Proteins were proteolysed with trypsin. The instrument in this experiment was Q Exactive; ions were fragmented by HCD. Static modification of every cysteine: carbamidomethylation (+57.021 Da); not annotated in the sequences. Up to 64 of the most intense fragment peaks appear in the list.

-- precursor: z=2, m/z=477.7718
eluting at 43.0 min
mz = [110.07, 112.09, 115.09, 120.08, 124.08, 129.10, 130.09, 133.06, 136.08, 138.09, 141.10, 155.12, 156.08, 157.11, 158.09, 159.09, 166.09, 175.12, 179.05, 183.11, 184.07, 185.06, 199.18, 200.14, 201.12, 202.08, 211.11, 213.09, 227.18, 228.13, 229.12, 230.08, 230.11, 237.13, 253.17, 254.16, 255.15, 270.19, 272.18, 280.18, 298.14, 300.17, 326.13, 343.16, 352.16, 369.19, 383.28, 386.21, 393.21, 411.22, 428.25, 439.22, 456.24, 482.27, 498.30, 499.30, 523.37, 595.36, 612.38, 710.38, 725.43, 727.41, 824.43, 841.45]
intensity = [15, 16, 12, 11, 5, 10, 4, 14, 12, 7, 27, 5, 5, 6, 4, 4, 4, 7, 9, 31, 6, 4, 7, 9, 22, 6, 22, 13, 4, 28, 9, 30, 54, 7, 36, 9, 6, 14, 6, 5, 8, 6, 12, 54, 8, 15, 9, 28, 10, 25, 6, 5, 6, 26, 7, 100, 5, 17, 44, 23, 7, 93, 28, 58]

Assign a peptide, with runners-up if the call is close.
INDIIRPN
Conf.: 0.99
Other candidates: none close

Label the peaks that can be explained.
112.09 immonium R-17
133.06 y1
199.18 internal-II-28
200.14 a2
201.12 internal-DI-28
202.08 internal-ND-28
211.11 b2-17
213.09 y2-17
227.18 internal-II
228.13 b2
229.12 internal-DI
230.08 internal-ND
230.11 y2
254.16 internal-RP
270.19 internal-IR
326.13 b3-17
343.16 b3
369.19 y3-17
383.28 internal-IIR
386.21 y3
428.25 a4
439.22 b4-17
456.24 b4
482.27 y4-17
498.30 internal-DIIR
499.30 y4
595.36 y5-17
612.38 y5
710.38 y6-17
725.43 b6
727.41 y6
824.43 y7-17
841.45 y7